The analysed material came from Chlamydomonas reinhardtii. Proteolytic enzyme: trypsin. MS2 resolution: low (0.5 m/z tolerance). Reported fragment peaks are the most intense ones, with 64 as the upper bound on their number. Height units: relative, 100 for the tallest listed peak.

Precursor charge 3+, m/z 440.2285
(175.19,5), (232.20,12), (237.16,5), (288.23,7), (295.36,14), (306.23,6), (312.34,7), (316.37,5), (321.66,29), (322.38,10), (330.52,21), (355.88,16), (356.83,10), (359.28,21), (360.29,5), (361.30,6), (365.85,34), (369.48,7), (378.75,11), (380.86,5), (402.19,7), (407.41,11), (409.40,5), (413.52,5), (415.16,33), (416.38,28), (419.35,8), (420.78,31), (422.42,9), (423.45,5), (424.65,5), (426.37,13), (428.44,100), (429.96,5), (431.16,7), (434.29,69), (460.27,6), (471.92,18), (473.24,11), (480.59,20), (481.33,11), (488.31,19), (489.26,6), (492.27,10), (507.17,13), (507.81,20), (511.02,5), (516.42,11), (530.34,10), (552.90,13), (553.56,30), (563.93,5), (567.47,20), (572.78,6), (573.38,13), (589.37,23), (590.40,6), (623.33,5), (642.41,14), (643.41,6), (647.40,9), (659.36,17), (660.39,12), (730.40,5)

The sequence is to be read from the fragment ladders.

The precursor is at m/z 440.2285, its charge is 3+, and its neutral mass is 1317.664 Da.

Series: y; read from: C-terminus; start: water plus a proton (19.018):
y1 175.19: +156.17 = R
y2 288.23: +113.04 = L/I
y3 359.28: +71.05 = A
y4 488.31: +129.03 = E
y5 589.37: +101.06 = T
The gap from the last y ion to the whole peptide (MH+) is 729.30, which corresponds to an open gap

Reading the b ions from the N-terminus, with a proton (1.007) as the start:
b(n) 402.19: +401.18 = an open gap
b(n) 473.24: +71.05 = A
b(n) 530.34: +57.10 = G
b(n) 659.36: +129.02 = E
b(n) 730.40: +71.04 = A

Sequence with mass gaps: <gap 401.18>AGEATEALR. Any L could be I.

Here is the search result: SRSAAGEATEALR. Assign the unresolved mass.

- SRSA: calculated 401.202, observed 401.18
The peptide's calculated mass is 1317.664 Da.

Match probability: 0.99
Labelled peaks: 175.19 = y1, 288.23 = y2, 359.28 = y3, 488.31 = y4, 589.37 = y5, 295.36 = y5^2, 402.19 = b4, 473.24 = b5, 237.16 = b5^2, 530.34 = b6, 659.36 = b7, 730.40 = b8, 365.85 = b8^2, 516.42 = b11^2, 572.78 = b12^2, 407.41 = b9-18^2, 471.92 = b10-18^2, 330.52 = b7^2 or y6^2, 434.29 = precursor-18^3, 360.29 = y3+i, 489.26 = y4+i, 590.40 = y5+i